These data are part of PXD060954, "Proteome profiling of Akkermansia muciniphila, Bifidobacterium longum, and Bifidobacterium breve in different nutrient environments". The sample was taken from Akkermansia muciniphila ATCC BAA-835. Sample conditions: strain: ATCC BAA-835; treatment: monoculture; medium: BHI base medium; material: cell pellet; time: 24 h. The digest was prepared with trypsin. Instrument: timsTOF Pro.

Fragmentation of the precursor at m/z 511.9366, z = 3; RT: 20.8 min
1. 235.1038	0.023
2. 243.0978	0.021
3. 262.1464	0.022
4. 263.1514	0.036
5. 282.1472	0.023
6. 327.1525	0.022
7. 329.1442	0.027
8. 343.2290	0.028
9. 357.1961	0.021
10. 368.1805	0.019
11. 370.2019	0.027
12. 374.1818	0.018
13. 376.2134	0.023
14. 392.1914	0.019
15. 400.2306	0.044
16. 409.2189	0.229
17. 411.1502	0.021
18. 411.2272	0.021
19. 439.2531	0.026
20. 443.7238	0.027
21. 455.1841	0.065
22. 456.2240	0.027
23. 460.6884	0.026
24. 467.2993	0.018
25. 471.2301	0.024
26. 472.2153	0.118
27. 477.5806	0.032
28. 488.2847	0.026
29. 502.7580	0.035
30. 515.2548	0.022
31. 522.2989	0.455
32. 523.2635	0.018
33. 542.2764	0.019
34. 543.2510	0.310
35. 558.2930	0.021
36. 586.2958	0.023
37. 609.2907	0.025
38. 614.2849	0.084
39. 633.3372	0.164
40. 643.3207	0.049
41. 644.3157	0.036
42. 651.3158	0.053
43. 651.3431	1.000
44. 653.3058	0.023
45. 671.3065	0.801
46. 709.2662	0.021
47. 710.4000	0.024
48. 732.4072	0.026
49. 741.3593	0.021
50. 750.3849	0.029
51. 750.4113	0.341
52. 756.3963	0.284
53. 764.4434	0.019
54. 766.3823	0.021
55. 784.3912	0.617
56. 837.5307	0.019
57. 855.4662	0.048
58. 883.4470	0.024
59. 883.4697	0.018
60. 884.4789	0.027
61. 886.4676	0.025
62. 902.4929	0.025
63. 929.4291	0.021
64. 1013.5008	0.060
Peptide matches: {"RAEDAAGLVELFSR": "near certain"}
Calculated monoisotopic mass: 1532.7947 Da | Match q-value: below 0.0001 | Source protein: Glutamyl-tRNA(Gln) amidotransferase subunit A (gatA, B2UMP4) | Position in protein: 324-337 | Neutral mass: 1532.788 Da
Explained peaks: 262.1464: y2, 327.1525: b7-H2O++, 392.1914: y3-NH3, 409.2189: y3, 455.1841: b4-NH3, 472.2153: b4, 515.2548: a5, 522.2989: y4, 543.2510: b5, 586.2958: a6, 614.2849: b6, 633.3372: y5-H2O, 651.3431: y5, 653.3058: b7-H2O, 671.3065: b7, 732.4072: y6-H2O, 750.4113: y6, 756.3963: a8, 766.3823: b8-H2O, 784.3912: b8, 855.4662: a9, 883.4697: b9, 902.4929: y8-H2O